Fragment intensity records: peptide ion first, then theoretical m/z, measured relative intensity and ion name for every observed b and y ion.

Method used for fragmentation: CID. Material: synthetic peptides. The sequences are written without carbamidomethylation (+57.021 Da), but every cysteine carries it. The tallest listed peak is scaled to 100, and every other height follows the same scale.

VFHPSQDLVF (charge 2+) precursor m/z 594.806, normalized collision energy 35
166.086 1 y1
247.144 1 b2
265.155 5 y2
378.239 1 y3
384.203 3 b3
406.190 1 b7++
462.732 15 b8++
481.256 1 b4
493.266 1 y4
512.267 100 b9++
545.272 1 y9++
568.288 1 b5
621.324 1 y5
696.346 1 b6
708.356 1 y6
805.409 1 y7
811.373 2 b7
924.457 22 b8
942.468 1 y8
1023.526 28 b9
1089.536 1 y9

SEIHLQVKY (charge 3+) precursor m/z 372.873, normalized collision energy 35
155.592 1 y2++
182.081 20 y1
205.126 1 y3++
217.082 100 b2
234.116 4 b4++
269.155 1 y4++
290.658 4 b5++
310.176 8 y2
325.697 17 y5++
330.166 2 b3
354.687 18 b6++
394.227 29 y6++
404.222 3 b7++
409.245 9 y3
467.225 11 b4
468.269 8 b8++
515.290 30 y8++
537.303 7 y4
580.309 2 b5
650.387 15 y5
708.367 1 b6
787.446 1 y6
807.436 2 b7

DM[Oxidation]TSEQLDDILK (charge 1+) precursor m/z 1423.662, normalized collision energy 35
451.149 1 b4
488.308 26 y4
580.192 3 b5
603.335 12 y5
708.250 4 b6
716.419 10 y6
821.335 11 b7
844.477 20 y7
936.362 12 b8
973.520 9 y8
1051.388 18 b9
1060.552 13 y9
1161.600 16 y10
1164.473 29 b10
1277.557 19 b11
1308.635 100 y11

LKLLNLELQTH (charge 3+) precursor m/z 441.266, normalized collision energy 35
129.066 4 y2++
156.077 2 y1
178.139 1 b3++
193.095 1 y3++
242.186 10 b2
249.637 11 y4++
257.124 7 y2
291.702 3 b5++
314.158 3 y5++
348.244 12 b6++
355.270 3 b3
370.701 18 y6++
385.183 22 y3
412.766 60 b7++
427.722 17 y7++
468.354 14 b4
469.308 13 b8++
484.264 3 y8++
498.267 100 y4
533.337 4 b9++
540.806 16 y9++
582.397 12 b5
604.854 8 y10++
627.310 30 y5
695.481 10 b6
740.394 4 y6
824.524 9 b7
854.437 1 y7
937.608 1 b8
967.521 1 y8
1065.667 1 b9

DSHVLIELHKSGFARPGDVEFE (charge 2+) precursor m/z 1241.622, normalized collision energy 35
424.171 1 y3
439.194 49 b4
523.240 3 y4
552.278 58 b5
612.288 1 y11++
630.341 2 b11++
638.267 5 y5
665.362 51 b6
695.288 4 y6
732.386 2 b13++
788.381 17 y14++
792.341 52 y7
794.404 100 b7
894.481 1 b16++
907.488 80 b8
909.444 23 y16++
922.992 9 b17++
948.442 33 y8
1019.479 28 y9
1030.040 7 b19++
1044.547 55 b9
1166.548 24 y10
1172.642 68 b10
1184.108 12 y21++
1223.569 59 y11

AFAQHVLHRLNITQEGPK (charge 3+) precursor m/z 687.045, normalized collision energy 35
219.113 8 b2
244.166 4 y2
278.137 1 b5++
279.648 1 y5++
290.150 7 b3
301.187 23 y3
330.172 5 y6++
384.214 2 b7++
418.208 3 b4
430.230 8 y4
500.277 1 y9++
530.794 15 b9++
555.267 14 b5
558.288 6 y5
578.328 24 y10++
587.336 9 b10++
644.357 36 b11++
646.857 28 y11++
654.336 46 b6
659.336 26 y6
700.899 9 b12++
703.399 76 y12++
751.423 1 b13++
752.933 66 y13++
767.420 12 b7
772.420 11 y7
815.452 9 b14++
821.463 100 y14++
879.974 58 b15++
885.492 33 y15++
886.463 23 y8
904.479 14 b8
908.484 24 b16++
921.011 70 y16++
957.011 3 b17++
999.547 6 y9
1060.580 1 b9
1155.648 1 y10
1173.664 1 b10
1287.707 1 b11
1292.707 1 y11
1400.791 1 b12
1501.839 1 b13

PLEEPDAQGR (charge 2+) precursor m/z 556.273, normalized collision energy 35
175.119 1 y1
211.144 20 b2
232.140 3 y2
322.162 4 y6++
340.187 16 b3
360.199 2 y3
386.683 1 y7++
431.236 17 y4
451.204 2 y8++
469.229 54 b4
507.746 3 y9++
546.263 4 y5
566.282 1 b5
643.316 100 y6
681.309 10 b6
752.346 1 b7
772.358 36 y7
880.405 2 b8
901.401 76 y8
937.426 1 b9
1014.485 9 y9

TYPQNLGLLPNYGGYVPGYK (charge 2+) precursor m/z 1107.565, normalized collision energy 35
310.176 1 y2
362.171 1 b3
367.198 1 y3
464.250 27 y4
490.230 1 b4
559.269 1 y10++
563.319 3 y5
604.273 1 b5
664.338 1 y12++
717.357 5 b6
720.880 2 y13++
726.382 1 y6
749.390 1 y14++
774.378 1 b7
783.404 2 y7
840.425 7 y8
862.954 1 y16++
887.462 6 b8
926.983 1 y17++
1000.546 20 b9
1003.488 3 y9
1097.599 1 b10
1117.531 1 y10
1211.642 1 b11
1214.584 100 y11
1327.668 31 y12
1374.705 3 b12
1431.727 1 b13
1440.752 5 y13
1488.748 1 b14
1497.774 23 y14
1610.858 4 y15
1651.812 3 b15
1724.901 2 y16
1750.880 24 b16
1847.933 1 b17
1852.959 1 y17
1904.954 1 b18
1950.012 1 y18

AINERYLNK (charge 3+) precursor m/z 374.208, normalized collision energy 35
131.081 1 y2++
147.113 1 y1
185.128 6 b2
261.156 1 y2
269.155 1 y4++
292.661 1 b5++
299.171 1 b3
347.206 1 y5++
374.193 1 b6++
374.240 1 y3
411.727 2 y6++
428.214 1 b4
430.735 1 b7++
468.749 100 y7++
525.291 6 y8++
537.303 1 y4
584.315 1 b5
693.404 1 y5
747.378 1 b6
822.447 1 y6
860.462 1 b7

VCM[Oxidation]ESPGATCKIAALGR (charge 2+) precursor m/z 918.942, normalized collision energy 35
260.106 1 b2
345.224 4 y3
407.142 2 b3
416.262 6 y4
487.299 13 y5
495.282 1 y9++
530.800 1 y10++
536.184 3 b4
559.311 3 y11++
600.383 9 y6
607.837 9 y12++
619.254 1 b11++
623.216 4 b5
651.353 14 y13++
711.315 1 b13++
715.875 4 y14++
720.269 1 b6
728.478 6 y7
777.291 3 b7
789.392 20 y15++
803.375 3 b15++
848.328 5 b8
869.408 16 y16++
888.508 28 y8
949.375 1 b9
989.556 17 y9
1060.593 7 y10
1109.406 2 b10
1117.615 9 y11
1214.667 100 y12
1237.501 1 b11
1301.699 25 y13
1350.585 10 b12
1421.622 4 b13
1430.742 7 y14
1492.659 3 b14
1577.777 2 y15
1605.743 4 b15
1662.765 2 b16
1737.808 1 y16

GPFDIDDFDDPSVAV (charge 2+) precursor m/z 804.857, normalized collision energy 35
288.192 22 y3
302.150 4 b3
375.224 12 y4
417.177 16 b4
472.277 59 y5
530.261 34 b5
587.304 31 y6
645.288 22 b6
760.315 97 b7
849.399 17 y8
907.383 41 b8
964.426 31 y9
1022.410 51 b9
1079.453 45 y10
1137.437 60 b10
1192.537 20 y11
1234.490 4 b11
1307.564 14 y12
1321.522 54 b12
1420.590 100 b13
1454.632 2 y13
1491.627 8 b14

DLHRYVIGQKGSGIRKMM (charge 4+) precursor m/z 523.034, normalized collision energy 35
150.058 1 y1
183.592 1 b3++
189.103 1 y4+++
205.101 1 y3++
229.118 3 b2
229.119 3 b5+++
261.643 2 b4++
262.142 1 b6+++
274.816 1 y7+++
281.099 1 y2
283.151 1 y4++
336.521 2 y9+++
343.174 14 b5++
366.177 5 b3
368.204 1 y6++
379.207 35 y10+++
392.709 41 b6++
398.214 10 y11+++
404.228 1 b10+++
409.194 1 y3
411.720 2 y7++
423.235 1 b11+++
440.231 11 y8++
449.251 11 b7++
468.932 3 y13+++
471.253 3 b13+++
477.761 8 b8++
504.278 17 y9++
523.286 1 y14+++
541.791 5 b9++
565.295 6 y4
568.307 5 y10++
575.320 20 y15+++
596.818 39 y11++
603.680 14 b16+++
605.838 4 b10++
647.360 31 b17+++
653.360 100 y12++
658.701 2 y17+++
678.379 4 y5
685.342 8 b5
702.894 13 y13++
706.376 1 b13++
735.400 3 y6
762.918 1 b14++
784.410 18 b6
784.426 18 y14++
822.432 3 y7
862.477 1 y15++
879.454 10 y8
897.494 6 b7
905.016 1 b16++
954.516 1 b8
970.536 1 b17++
1007.549 1 y9
1082.574 1 b9
1135.607 1 y10
1192.629 1 y11
1210.669 1 b10